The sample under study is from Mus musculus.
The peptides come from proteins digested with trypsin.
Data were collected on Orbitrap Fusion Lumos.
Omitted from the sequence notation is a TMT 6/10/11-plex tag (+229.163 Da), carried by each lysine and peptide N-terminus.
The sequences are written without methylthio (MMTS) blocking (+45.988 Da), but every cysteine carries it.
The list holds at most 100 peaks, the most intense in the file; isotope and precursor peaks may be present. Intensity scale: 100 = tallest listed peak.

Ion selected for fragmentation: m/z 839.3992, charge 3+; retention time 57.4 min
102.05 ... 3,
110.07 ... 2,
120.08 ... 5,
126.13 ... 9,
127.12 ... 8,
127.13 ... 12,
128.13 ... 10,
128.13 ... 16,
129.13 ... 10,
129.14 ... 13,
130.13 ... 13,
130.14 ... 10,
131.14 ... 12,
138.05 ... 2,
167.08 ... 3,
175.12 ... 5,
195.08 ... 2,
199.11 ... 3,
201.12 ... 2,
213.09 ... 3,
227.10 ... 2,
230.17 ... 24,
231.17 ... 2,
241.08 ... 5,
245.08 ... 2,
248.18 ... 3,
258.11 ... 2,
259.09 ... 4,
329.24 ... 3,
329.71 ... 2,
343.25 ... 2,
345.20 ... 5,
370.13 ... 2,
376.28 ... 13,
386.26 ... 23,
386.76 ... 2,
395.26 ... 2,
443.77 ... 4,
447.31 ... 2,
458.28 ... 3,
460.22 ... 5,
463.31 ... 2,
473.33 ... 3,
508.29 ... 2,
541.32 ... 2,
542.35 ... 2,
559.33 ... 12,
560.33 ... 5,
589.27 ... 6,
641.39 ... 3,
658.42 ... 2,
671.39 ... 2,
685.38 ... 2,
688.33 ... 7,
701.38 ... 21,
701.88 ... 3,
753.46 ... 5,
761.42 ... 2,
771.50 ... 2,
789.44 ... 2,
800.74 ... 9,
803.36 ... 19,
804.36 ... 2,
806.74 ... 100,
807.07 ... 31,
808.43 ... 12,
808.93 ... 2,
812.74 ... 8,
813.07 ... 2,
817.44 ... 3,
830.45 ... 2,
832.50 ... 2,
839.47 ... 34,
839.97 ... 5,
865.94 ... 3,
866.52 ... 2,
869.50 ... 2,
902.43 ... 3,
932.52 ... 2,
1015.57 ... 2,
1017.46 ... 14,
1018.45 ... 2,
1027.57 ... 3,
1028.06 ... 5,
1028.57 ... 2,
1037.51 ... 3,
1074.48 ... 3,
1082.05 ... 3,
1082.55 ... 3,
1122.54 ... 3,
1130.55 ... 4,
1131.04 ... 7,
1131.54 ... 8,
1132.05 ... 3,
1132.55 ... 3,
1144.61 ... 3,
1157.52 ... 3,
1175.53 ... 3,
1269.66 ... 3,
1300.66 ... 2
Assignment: DDEVDVDGTVEEDLGKS(ph)R
Confidence in the match: 0.99
Not ruled out: -
Mods: phosphorylation on S17 | Cleavages seen: 10 of 17 | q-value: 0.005 | From protein: Endoplasmin (Hsp90b1, P08113) | Protein positions: 22-39 | Neutral mass: 2515.176 Da | Specificity: one end was not made by the enzyme
Explained peaks: immonium E at 102.05, tag reporter at 126.13, tag reporter at 127.12, tag reporter at 127.13, tag reporter at 128.13, tag reporter at 128.13, tag reporter at 129.13, tag reporter at 129.14, tag reporter at 130.13, tag reporter at 130.14, tag reporter at 131.14, y1 at 175.12, internal TV at 201.12, tag ion at 230.17, tag ion 13C at 231.17, internal EE-H2O at 241.08, internal DE at 245.08, internal EE at 259.09, y4-H3PO4^2+ at 329.71, b1 at 345.20, y5-H3PO4^2+ at 386.26, y5-H3PO4^2+ 13C at 386.76, y6-H3PO4^2+ at 443.77, b2 at 460.22, y7-H3PO4^2+ at 508.29, b3 at 589.27, y4-H3PO4 at 658.42, b4 at 688.33, y11-H3PO4^2+ at 701.38, y11-H3PO4^2+ 13C at 701.88, y5-H3PO4 at 771.50, b5 at 803.36, b5 13C at 804.36, p-H3PO4^3+ at 806.74, p-H3PO4^3+ 13C at 807.07, y13-H3PO4^2+ at 808.43, y13-H3PO4^2+ 13C at 808.93, y14-H3PO4^2+ at 865.94, b6 at 902.43, y7-H3PO4 at 1015.57, b7 at 1017.46, b7 13C at 1018.45, y17-H3PO4^2+ at 1037.51, b8 at 1074.48, y8-H3PO4 at 1144.61, b9-H2O at 1157.52, b9 at 1175.53